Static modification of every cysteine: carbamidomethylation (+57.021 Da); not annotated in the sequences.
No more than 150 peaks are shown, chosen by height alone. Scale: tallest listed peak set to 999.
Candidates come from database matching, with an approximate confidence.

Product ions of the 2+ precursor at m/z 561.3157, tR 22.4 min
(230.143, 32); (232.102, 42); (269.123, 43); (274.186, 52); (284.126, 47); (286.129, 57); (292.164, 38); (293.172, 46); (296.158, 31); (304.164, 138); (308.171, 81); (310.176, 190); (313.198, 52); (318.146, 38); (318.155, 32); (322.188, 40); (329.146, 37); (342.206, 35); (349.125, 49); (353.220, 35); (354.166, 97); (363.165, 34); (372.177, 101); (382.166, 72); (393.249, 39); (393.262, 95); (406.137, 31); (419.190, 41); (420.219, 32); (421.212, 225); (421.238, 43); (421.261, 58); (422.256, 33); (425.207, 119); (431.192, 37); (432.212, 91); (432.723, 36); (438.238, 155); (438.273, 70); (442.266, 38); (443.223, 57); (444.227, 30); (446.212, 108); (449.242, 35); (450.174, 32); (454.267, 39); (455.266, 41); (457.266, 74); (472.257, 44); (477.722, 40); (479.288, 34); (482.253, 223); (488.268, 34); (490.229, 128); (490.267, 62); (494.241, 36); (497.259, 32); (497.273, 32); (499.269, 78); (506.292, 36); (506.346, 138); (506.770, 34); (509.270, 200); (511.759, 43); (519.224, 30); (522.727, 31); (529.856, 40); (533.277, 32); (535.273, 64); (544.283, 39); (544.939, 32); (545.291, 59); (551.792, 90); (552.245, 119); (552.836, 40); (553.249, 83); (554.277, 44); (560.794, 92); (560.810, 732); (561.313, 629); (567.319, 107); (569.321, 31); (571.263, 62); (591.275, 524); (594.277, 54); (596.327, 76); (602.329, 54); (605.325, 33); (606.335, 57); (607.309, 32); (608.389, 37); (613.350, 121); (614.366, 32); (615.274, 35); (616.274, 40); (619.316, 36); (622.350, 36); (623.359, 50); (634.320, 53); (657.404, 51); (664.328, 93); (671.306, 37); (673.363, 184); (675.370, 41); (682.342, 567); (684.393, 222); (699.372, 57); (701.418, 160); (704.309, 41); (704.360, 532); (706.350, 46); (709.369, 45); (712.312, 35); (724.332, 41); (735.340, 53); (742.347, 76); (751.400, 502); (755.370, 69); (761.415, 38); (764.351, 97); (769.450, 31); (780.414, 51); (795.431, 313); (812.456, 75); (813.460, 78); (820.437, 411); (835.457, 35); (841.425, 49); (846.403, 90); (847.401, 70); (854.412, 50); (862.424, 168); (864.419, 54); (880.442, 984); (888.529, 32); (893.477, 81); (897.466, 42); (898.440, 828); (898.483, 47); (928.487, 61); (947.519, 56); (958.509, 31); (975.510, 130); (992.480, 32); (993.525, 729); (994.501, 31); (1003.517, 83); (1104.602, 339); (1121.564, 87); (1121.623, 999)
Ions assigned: 310.176 (y2 +YK) | 438.238 (y3 +Q) | 509.270 (y4 +A) | 622.350 (y5 +L) | 751.400 (y6 +E) | 880.442 (y7 +E) | 993.525 (y8 +L) | 497.273 (y8(2+)) | 613.350 (b5) | 684.393 (b6 +A) | 812.456 (b7 +Q) | 975.510 (b8 +Y) | 488.268 (b8(2+)) | 292.164 (y2-H2O) | 421.212 (y3-NH3) | 605.325 (y5-NH3) | 862.424 (y7-H2O) | 432.212 (y7-NH3(2+)) | 353.220 (b3-H2O) | 596.327 (b5-NH3) | 795.431 (b7-NH3) | 947.519 (a8) | 561.313 (parent(2+)) | 1121.623 (parent) | 354.166 (int. LEE-H2O) | 363.165 (int. AQY) | 372.177 (int. LEE) | 813.460 (b7 iso1)
Proposed sequence: KLEELAQYK
Confidence: confident
Modified residues: none | Calculated mass: 1120.6128 Da | Backbone bonds with an ion: 8 of 8 | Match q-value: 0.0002 | Stretches of unproven order: none

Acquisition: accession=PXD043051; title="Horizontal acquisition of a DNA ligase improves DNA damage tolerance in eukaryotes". The sample was obtained from Adineta vaga. The protease used was trypsin. The data come from timsTOF Pro.